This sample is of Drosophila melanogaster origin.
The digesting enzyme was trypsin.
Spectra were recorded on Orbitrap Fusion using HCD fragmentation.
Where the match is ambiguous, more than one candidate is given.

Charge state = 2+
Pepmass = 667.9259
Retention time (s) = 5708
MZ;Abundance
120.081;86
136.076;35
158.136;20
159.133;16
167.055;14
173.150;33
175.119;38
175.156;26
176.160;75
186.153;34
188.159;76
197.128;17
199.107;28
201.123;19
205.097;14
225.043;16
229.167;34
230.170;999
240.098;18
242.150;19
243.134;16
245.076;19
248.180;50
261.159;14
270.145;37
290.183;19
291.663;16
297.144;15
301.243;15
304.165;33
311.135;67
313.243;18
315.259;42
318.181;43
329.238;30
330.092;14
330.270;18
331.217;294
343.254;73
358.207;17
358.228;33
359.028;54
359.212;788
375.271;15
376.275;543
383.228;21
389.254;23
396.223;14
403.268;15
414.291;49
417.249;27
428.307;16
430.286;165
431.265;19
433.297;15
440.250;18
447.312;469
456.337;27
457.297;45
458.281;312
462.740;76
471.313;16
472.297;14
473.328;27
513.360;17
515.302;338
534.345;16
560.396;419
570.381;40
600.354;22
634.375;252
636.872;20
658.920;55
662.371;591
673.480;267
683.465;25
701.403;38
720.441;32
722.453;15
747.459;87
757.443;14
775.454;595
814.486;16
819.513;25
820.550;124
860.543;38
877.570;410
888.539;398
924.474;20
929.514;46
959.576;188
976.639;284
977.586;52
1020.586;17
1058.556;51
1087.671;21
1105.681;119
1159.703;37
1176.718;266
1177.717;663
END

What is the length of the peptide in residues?
Residues: 8.

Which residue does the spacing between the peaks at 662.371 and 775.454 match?
Measured gap 113.083 versus residue mass 113.084: a match to leucine or isoleucine (L/I).

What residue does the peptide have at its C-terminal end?
Lysine [K].

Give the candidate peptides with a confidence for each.
[+229.1629]-EVGFLLAK[+229.1629]
Chance of being right: 0.99

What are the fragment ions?
imm. F (120.081), internal GF (205.097), whole tag (230.170), internal FL (261.159), internal VGF (304.165), internal GFL (318.181), a1 (331.217), b1 (359.212), y1 (376.275), internal VGFL (417.249), a2 (430.286), internal GFLL (431.265), y2 (447.312), b2 (458.281), b3 (515.302), y3 (560.396), a4 (634.375), prec-H2O^2+ (658.920), b4 (662.371), y4 (673.480), a5 (747.459), b5-H2O (757.443), b5 (775.454), y5 (820.550), y6-NH3 (860.543), y6 (877.570), b6 (888.539), b7 (959.576), y7 (976.639)